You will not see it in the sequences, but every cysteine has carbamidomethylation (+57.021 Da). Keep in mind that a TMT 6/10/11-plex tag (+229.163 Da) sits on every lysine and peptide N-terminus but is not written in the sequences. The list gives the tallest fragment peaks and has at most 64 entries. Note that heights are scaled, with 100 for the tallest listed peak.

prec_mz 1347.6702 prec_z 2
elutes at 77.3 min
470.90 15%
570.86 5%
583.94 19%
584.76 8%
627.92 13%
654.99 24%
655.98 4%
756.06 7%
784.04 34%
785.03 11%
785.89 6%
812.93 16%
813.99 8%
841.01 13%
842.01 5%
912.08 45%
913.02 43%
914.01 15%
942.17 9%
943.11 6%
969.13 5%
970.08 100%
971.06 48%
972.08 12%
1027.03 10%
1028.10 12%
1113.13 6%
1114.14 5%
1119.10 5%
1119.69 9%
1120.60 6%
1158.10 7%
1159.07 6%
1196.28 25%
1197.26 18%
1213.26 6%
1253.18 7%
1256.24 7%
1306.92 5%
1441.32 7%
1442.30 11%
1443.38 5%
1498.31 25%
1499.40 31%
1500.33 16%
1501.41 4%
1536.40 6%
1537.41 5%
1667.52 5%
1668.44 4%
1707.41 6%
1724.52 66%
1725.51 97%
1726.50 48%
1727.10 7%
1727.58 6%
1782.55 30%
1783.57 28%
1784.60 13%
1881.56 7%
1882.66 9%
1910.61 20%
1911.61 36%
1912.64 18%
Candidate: VAALAEGEPEGPWMDVGQGPGLER
Confidence in the match: confident, 99%
Calculated mass: 2693.3322 Da
Precursor error: -2.4 ppm
Bond coverage: 14 of 23
Species: Homo sapiens
Residues whose order the peaks leave open: V1-A3, P9-E10, P12-W13, G17-Q18, P20-R24
Ions assigned:
470.90	b_3
570.86	y_5
583.94	b_4
584.76	b_4 isotope
627.92	y_6
654.99	b_5
655.98	b_5 isotope
784.04	b_6
785.03	b_6 isotope
812.93	y_8
841.01	b_7
842.01	b_7 isotope
912.08	y_9
942.17	a_8
970.08	b_8
971.06	b_8 isotope
1027.03	y_10
1158.10	y_11
1196.28	b_10
1197.26	b_10 isotope
1253.18	b_11
1441.32	y_13
1498.31	y_14
1536.40	b_13
1537.41	b_13 isotope
1667.52	b_14
1668.44	b_14 isotope
1707.41	y_16-17
1724.52	y_16
1782.55	b_15
1783.57	b_15 isotope
1881.56	b_16
1882.66	b_16 isotope
1910.61	y_18

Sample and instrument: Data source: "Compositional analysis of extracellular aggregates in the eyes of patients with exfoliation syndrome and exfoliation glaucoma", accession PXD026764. Organism(s): Homo sapiens. Peptides were produced with trypsin as the protease. Fragmentation: CID; instrument: Orbitrap Fusion. Fragment masses are of low resolution, good to about 0.5 m/z.